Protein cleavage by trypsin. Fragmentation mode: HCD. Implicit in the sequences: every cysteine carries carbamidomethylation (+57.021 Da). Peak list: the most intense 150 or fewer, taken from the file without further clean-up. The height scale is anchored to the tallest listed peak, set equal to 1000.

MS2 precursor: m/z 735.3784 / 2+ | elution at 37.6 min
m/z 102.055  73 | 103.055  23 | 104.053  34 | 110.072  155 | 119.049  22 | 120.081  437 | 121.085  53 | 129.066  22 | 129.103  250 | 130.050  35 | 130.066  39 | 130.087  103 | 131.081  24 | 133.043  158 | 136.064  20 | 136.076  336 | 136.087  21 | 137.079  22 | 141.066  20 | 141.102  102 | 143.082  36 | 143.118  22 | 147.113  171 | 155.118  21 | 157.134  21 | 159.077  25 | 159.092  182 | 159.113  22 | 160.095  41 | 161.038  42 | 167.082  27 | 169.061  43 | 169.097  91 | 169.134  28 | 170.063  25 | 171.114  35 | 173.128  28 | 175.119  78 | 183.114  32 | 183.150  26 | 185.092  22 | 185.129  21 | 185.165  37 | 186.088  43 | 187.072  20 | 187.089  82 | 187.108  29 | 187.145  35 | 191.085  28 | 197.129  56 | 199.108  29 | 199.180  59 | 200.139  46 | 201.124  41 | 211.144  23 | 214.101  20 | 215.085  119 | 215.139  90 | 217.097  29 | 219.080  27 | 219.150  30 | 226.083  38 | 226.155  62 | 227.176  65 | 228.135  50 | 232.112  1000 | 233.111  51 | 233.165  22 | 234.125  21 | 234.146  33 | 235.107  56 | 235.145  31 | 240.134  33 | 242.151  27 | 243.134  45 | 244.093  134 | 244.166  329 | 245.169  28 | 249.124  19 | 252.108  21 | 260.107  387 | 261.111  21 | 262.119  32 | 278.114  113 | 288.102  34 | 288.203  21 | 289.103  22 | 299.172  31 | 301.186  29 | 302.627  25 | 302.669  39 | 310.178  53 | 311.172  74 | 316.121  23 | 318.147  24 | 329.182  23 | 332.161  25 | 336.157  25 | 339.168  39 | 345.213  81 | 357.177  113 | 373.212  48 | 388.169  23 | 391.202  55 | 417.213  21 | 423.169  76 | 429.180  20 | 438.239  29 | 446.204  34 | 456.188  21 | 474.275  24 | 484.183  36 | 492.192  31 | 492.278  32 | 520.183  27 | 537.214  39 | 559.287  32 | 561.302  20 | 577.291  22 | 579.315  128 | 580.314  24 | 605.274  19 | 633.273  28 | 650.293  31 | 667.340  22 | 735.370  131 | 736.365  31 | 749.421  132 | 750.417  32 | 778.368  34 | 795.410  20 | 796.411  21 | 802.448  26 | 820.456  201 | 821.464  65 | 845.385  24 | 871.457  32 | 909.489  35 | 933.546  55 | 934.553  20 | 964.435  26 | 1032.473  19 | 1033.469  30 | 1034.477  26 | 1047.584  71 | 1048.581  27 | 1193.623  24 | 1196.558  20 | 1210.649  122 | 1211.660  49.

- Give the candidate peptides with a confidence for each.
  CVYNLAGISFTPK (99%)

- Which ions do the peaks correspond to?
  147.11 [y1]; 244.17 [y2]; 345.21 [y3]; 492.28 [y4]; 579.32 [y5]; 749.42 [y7]; 820.46 [y8]; 933.55 [y9]; 1047.58 [y10]; 1210.65 [y11]; 260.11 [b2]; 423.17 [b3]; 537.21 [b4]; 650.29 [b5]; 129.10 [y1-H2O]; 130.09 [y1-NH3]; 226.16 [y2-H2O]; 474.28 [y4-H2O]; 561.30 [y5-H2O]; 802.45 [y8-H2O]; 1193.62 [y11-NH3]; 520.18 [b4-NH3]; 633.27 [b5-NH3]; 133.04 [a1]; 232.11 [a2]; 129.07 [int(AG)]; 143.12 [int(GI-CO)]; 157.13 [int(LA-CO)]; 171.11 [int(GI)]; 173.13 [int(IS-CO)]; 183.11 [int(IS-H2O)]; 185.13 [int(LA)]; 199.11 [int(TP)]; 200.14 [int(NL-CO)]; 201.12 [int(IS)]; 217.10 [int(SF-H2O)]; 228.14 [int(NL)]; 235.11 [int(SF)]; 242.15 [int(LAG)]; 249.12 [int(FT)]; 278.11 [int(YN)]; 299.17 [int(NLA)]; 318.15 [int(SFT-H2O)]; 329.18 [int(AGIS)]; 336.16 [int(SFT)]; 120.08 [imm. F]; 136.08 [imm. Y]; 121.09 [imm. F 13C]; 137.08 [imm. Y 13C]; 245.17 [y2 13C]; 261.11 [b2 13C]; 580.31 [y5 13C]; 821.46 [y8 13C]; 934.55 [y9 13C]; 1048.58 [y10 13C]; 1211.66 [y11 13C]

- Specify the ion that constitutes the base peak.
  The peak at m/z 232.112 comes from a2, that is, the first 2 residues (CV), charge 1+, minus CO.

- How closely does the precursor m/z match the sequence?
  Theoretical m/z = 735.3765, thus error = +2.6 ppm.

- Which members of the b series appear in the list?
  b2, b3, b4 and b5.

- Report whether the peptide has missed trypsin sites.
  It has none.